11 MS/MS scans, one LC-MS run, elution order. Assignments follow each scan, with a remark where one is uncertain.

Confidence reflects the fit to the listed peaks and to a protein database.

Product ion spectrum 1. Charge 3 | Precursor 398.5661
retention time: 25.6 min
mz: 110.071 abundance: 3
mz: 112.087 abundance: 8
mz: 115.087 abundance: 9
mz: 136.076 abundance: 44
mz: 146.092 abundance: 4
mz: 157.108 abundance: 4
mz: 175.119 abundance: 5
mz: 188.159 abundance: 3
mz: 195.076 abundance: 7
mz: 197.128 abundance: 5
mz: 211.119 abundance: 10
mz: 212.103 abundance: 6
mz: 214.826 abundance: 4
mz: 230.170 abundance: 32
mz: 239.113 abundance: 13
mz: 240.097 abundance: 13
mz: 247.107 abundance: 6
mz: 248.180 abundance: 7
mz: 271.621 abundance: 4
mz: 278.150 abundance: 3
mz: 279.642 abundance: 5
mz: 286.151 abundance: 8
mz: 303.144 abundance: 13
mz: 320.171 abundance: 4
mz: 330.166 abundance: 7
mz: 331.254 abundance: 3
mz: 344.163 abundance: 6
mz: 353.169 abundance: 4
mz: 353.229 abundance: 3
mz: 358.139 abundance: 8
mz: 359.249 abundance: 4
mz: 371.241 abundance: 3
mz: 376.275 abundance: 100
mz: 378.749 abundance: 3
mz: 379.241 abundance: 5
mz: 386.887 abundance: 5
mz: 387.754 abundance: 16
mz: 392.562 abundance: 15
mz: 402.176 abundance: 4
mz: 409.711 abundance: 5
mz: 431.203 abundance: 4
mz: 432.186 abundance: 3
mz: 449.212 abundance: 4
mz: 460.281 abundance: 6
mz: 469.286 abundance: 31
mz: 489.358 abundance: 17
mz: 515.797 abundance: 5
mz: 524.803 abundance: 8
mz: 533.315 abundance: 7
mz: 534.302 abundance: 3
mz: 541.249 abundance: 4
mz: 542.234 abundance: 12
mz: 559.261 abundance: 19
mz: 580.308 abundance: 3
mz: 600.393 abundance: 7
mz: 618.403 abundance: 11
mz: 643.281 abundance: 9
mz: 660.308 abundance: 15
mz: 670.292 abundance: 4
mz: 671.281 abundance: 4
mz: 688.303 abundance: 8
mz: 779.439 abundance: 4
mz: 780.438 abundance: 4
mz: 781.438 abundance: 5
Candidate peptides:
  (tmt)-GSDSELK(tmt), probability 25%
  something unlisted, probability 75%
Fragment annotation: intact tag 230.170, internal SEL 330.166, y1-NH3 359.249, y1 376.275, parent-H2O^3 392.562, y2 489.358, y3-H2O 600.393, y3 618.403

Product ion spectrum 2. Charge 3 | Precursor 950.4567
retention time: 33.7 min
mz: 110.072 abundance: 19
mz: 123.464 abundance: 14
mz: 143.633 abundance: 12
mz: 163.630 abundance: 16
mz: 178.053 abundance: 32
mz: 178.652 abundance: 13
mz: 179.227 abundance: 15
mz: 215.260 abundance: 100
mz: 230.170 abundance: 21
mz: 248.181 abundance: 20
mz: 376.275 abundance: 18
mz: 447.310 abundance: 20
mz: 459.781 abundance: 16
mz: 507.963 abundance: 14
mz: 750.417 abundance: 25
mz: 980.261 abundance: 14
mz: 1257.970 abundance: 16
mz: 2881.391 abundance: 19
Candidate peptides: none found

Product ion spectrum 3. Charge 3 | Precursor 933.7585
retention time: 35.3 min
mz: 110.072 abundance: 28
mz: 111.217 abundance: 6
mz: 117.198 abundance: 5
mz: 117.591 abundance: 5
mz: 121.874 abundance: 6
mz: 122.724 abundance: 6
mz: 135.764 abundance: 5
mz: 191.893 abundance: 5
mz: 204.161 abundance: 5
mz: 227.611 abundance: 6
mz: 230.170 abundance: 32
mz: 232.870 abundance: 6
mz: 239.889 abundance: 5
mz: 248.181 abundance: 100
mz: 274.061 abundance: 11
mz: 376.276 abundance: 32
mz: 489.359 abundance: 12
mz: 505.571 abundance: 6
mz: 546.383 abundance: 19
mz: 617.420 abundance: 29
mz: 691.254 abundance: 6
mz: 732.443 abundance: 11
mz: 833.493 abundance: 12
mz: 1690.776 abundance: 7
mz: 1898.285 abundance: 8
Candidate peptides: not identified

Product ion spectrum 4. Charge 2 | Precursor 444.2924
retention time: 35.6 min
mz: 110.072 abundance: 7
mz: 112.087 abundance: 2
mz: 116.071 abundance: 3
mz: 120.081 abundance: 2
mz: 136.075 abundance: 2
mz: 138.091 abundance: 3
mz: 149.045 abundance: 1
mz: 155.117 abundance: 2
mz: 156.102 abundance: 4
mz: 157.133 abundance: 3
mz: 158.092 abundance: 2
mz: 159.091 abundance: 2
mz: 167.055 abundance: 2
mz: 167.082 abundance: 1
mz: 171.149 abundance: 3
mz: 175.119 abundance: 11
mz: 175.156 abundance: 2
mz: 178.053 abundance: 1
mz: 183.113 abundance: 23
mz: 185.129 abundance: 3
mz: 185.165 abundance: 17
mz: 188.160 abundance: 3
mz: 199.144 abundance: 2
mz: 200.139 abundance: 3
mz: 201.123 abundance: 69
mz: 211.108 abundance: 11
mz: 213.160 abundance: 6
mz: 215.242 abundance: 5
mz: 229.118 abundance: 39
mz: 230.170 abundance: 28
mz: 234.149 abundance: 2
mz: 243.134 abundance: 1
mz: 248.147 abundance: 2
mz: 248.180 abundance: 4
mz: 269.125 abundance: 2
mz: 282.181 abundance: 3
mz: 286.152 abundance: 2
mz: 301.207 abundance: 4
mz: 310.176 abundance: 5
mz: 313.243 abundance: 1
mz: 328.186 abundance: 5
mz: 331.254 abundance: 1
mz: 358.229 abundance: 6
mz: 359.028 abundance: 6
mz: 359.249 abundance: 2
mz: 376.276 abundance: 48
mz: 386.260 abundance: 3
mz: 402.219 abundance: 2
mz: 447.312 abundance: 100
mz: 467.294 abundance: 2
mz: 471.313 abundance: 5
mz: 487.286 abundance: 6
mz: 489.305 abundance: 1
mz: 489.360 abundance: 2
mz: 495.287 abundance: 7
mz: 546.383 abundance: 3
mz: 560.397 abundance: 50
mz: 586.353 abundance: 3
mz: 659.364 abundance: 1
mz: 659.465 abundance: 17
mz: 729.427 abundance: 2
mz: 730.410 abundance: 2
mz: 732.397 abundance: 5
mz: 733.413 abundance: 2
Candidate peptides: unidentified

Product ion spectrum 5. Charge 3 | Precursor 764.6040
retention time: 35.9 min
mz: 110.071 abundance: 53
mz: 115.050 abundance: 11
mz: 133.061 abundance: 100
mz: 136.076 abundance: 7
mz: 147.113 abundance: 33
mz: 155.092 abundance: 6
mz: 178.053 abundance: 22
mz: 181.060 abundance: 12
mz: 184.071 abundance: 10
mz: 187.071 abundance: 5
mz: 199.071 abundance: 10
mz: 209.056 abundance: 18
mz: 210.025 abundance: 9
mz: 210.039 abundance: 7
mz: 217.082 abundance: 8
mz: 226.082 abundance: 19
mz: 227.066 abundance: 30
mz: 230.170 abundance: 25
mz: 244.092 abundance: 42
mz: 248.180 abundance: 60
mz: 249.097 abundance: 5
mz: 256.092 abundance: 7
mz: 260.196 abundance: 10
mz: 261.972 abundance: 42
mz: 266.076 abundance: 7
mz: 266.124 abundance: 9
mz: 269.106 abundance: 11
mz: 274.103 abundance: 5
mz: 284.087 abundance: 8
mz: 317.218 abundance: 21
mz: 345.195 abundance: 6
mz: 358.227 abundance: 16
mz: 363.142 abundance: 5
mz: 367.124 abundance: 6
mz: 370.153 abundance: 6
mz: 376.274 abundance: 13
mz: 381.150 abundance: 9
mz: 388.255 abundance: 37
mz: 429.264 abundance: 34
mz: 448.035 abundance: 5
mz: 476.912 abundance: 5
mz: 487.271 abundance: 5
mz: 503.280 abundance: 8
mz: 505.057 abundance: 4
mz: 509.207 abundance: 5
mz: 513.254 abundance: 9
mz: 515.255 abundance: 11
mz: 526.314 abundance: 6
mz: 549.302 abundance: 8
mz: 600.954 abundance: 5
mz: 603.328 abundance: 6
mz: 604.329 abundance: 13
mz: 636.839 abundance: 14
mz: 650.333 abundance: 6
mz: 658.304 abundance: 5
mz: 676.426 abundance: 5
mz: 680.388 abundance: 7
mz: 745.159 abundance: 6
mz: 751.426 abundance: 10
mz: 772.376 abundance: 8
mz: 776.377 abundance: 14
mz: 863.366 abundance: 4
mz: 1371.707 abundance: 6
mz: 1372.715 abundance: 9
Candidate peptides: not identified

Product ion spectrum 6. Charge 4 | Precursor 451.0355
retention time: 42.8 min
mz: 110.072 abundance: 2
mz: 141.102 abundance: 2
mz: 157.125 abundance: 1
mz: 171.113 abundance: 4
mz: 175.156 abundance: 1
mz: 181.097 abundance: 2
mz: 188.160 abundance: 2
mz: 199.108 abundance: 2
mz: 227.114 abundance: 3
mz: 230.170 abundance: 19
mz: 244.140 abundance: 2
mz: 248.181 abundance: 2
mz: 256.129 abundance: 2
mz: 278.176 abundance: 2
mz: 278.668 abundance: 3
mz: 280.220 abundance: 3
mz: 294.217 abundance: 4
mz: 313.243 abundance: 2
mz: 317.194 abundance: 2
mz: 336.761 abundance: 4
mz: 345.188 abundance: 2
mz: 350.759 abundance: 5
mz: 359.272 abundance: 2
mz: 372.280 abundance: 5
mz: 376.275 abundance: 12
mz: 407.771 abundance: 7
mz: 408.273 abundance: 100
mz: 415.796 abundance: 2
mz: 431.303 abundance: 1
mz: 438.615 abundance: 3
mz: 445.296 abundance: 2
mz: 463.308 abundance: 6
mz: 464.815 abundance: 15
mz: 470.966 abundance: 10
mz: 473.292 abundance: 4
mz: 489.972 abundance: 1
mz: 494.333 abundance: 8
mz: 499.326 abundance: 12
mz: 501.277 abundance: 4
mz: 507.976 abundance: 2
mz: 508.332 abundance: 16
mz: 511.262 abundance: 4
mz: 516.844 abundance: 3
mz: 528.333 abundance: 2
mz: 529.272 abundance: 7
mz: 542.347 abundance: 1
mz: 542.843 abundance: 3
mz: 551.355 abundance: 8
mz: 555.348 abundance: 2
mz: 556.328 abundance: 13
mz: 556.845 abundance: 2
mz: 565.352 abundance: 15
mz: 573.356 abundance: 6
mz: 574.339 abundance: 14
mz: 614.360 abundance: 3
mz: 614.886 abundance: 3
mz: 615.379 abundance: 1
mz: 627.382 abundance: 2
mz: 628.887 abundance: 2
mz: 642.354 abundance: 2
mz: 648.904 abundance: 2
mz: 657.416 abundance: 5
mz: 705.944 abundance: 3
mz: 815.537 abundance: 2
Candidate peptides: none found

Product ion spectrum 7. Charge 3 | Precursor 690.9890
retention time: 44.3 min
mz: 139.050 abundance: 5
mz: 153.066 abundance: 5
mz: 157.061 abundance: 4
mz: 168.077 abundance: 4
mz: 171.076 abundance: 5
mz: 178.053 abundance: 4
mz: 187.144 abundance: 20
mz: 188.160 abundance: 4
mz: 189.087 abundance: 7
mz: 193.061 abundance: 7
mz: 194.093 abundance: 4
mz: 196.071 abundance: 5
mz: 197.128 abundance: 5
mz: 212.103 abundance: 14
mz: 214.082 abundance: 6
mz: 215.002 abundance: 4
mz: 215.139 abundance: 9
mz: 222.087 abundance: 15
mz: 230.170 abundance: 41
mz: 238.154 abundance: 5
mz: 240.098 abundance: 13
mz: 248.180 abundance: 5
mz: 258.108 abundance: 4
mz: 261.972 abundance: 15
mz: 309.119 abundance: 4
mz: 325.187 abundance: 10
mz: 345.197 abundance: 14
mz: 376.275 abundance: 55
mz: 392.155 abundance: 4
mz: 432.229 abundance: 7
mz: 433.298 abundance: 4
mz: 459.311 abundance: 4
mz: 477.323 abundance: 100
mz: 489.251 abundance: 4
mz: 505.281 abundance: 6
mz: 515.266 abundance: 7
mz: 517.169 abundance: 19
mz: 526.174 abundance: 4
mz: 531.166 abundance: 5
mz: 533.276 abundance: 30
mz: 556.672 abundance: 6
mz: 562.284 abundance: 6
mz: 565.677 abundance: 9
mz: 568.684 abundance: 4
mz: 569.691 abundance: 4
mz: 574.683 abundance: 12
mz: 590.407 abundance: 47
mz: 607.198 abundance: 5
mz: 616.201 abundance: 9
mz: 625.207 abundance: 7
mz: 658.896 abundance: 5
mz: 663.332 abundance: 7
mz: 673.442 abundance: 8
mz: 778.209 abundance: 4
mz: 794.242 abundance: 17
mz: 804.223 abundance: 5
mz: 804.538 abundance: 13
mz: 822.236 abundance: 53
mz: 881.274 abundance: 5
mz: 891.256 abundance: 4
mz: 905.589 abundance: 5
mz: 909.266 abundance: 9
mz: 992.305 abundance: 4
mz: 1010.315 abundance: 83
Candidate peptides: no peptide assigned

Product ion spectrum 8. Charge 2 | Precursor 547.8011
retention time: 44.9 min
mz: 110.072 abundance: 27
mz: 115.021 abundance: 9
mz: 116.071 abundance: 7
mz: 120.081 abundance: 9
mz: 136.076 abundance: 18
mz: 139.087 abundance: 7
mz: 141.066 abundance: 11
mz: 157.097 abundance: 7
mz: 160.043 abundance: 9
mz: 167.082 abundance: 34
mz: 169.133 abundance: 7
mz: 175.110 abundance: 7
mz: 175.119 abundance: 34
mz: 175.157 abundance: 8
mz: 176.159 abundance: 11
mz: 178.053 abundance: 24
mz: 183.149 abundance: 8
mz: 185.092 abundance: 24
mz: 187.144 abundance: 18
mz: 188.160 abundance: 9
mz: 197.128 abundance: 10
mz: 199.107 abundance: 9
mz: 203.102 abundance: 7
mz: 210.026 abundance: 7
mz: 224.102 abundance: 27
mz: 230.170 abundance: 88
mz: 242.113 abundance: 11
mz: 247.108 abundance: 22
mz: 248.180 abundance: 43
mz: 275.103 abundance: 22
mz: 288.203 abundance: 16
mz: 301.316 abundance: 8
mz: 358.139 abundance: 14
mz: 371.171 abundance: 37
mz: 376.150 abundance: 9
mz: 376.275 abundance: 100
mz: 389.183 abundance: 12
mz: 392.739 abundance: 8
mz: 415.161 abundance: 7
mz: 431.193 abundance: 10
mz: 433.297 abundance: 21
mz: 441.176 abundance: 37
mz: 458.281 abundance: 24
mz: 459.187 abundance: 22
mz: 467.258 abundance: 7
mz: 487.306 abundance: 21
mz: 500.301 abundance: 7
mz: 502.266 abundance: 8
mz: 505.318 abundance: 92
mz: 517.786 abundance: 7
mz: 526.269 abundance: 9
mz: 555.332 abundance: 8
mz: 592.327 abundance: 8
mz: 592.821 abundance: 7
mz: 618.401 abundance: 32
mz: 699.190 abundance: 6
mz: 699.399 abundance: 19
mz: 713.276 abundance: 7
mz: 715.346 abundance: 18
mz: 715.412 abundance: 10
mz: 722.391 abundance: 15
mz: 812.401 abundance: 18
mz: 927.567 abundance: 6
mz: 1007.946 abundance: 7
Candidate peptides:
  (ac)-MTTTIEK(tmt), probability 70%
  something unlisted, probability 30%
Fragment annotation: intact tag 230.170, a2 247.108, b2 275.103, b3-H2O 358.139, b3 376.150, y1 376.275, b4-H2O 459.187, y2-H2O 487.306, y2 505.318, y3 618.401

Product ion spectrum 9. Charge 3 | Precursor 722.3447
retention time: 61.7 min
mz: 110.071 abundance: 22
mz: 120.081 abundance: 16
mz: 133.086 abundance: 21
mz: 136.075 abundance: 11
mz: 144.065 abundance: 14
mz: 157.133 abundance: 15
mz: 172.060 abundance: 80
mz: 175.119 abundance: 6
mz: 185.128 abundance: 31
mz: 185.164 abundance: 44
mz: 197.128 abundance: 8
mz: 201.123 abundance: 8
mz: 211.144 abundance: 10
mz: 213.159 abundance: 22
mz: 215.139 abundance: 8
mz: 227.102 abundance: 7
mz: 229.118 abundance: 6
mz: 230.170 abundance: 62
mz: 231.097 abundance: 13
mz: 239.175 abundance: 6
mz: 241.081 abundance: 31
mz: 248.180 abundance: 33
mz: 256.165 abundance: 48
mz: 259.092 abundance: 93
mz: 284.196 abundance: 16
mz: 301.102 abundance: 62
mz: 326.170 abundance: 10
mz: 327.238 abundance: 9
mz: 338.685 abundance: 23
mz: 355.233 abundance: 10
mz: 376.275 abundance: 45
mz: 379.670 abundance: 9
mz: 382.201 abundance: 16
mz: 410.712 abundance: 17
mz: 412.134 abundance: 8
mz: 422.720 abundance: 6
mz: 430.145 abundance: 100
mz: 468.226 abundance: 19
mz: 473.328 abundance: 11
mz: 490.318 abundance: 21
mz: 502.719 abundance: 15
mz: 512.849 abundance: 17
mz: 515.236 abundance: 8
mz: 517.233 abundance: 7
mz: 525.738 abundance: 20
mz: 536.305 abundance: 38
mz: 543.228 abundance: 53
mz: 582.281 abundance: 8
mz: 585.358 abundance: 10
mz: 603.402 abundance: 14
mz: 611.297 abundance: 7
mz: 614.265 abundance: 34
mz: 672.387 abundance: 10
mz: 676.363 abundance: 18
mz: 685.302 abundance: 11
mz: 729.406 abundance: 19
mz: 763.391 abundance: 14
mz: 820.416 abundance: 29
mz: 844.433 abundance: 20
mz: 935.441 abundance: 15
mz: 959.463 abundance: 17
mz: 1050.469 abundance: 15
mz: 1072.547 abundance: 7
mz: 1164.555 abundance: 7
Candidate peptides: no peptide assigned

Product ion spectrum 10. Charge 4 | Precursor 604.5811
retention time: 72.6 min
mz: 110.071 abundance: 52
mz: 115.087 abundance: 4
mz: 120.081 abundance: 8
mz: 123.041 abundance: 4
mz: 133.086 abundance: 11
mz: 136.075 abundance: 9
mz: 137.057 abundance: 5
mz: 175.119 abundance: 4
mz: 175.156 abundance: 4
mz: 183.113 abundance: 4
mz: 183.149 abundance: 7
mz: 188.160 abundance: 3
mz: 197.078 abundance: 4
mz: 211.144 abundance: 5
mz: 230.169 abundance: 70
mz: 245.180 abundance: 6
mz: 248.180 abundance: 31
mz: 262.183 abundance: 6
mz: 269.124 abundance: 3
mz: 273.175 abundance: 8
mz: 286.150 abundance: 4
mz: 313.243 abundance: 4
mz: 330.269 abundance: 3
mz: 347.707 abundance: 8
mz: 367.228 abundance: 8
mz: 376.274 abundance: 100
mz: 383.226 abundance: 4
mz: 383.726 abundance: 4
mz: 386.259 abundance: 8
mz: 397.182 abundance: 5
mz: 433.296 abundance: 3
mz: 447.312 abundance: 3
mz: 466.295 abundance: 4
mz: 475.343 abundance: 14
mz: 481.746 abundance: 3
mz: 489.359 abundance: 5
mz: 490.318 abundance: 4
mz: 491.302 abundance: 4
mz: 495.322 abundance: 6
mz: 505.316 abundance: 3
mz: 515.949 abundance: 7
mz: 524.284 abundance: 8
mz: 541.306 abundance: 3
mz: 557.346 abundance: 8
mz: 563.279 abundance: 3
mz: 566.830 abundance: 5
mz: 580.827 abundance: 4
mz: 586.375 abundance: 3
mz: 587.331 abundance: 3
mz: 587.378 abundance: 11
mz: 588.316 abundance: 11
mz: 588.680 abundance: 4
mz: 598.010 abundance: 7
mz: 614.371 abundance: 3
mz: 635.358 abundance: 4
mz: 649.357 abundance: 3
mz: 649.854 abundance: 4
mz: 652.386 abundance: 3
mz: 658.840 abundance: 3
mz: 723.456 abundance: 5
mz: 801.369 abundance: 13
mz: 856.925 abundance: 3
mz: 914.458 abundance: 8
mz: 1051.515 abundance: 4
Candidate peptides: no confident match

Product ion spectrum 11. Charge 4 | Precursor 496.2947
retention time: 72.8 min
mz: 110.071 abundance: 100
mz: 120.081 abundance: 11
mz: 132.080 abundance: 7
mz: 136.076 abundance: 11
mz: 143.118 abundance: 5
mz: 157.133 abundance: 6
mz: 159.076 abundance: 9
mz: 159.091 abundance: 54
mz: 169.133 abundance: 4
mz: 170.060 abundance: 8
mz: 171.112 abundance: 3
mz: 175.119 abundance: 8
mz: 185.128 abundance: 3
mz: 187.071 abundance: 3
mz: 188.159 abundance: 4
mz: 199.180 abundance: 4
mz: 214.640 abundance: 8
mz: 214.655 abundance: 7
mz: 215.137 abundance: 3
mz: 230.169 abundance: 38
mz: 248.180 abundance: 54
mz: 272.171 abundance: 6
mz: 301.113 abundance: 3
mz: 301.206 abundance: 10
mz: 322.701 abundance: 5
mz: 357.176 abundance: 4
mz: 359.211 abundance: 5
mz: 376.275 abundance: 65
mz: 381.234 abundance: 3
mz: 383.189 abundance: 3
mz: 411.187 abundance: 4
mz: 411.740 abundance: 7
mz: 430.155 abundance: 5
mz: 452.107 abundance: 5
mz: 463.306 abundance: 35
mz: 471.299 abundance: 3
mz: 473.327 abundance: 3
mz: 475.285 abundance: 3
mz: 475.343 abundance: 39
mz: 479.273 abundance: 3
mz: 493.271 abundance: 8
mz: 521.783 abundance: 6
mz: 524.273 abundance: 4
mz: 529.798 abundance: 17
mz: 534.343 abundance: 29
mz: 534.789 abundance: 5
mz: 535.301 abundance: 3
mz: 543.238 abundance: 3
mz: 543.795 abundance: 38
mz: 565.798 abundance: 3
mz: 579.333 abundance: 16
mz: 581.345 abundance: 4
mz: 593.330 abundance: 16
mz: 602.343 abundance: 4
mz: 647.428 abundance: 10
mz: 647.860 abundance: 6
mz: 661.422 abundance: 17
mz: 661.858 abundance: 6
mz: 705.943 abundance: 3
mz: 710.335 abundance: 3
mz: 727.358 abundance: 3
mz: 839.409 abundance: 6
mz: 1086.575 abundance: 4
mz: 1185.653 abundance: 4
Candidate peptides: unassigned

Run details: Cleaved with trypsin.